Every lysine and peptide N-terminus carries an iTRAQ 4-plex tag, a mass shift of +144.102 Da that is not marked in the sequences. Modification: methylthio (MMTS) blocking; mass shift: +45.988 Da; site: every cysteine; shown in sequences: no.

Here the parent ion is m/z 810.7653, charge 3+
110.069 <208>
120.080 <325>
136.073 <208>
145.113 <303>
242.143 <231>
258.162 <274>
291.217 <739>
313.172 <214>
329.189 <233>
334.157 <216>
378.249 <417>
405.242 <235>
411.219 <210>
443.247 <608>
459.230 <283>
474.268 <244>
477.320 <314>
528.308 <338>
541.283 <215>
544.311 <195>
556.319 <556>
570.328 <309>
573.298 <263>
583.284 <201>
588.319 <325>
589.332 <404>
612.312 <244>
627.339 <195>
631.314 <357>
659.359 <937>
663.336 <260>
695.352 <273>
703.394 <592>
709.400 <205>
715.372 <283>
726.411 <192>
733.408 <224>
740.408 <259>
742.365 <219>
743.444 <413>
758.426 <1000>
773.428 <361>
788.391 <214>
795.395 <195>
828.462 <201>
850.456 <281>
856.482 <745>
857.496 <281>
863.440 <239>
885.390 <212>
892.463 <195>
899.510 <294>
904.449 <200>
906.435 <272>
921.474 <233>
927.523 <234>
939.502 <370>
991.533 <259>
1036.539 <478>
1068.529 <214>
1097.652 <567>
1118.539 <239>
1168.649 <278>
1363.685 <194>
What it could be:
1) SPNIFFADVLDQEDAFVSK, very strong
Mods: only the fixed ones
Source protein: Aldehyde dehydrogenase (DN052_15155, A0A2W1KBF7)
Protein's organism: Acidithiobacillus ferrooxidans
Observed mass: 2429.274 Da
Residues the ladder does not order: S1-P2, A7-D8, V9-D11, E13-F16
Marked peaks:
- 120.080: Imm-F
- 291.217: y1
- 329.189: b2
- 378.249: y2
- 443.247: b3
- 477.320: y3
- 556.319: b4
- 583.284: y9-NH3++
- 703.394: b5
- 850.456: b6
- 921.474: y7-H2O
- 939.502: y7
- 1036.539: b8
- 1363.685: b11

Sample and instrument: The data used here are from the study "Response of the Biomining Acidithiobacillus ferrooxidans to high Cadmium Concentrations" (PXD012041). The sample under study is from Acidithiobacillus ferrooxidans ATCC 53993. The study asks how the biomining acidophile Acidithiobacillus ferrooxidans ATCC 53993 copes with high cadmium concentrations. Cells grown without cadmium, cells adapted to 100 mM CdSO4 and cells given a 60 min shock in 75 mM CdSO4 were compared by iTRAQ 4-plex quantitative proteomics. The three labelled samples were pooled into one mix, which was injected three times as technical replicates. Sample conditions: strain: ATCC 53993; material: cells; itraq mix: control (114), adapted to 100 mM CdSO4 (115), 60 min shock in 75 mM CdSO4 (116). The enzyme used for digestion was trypsin. Mass spectrometer used: TripleTOF 5600.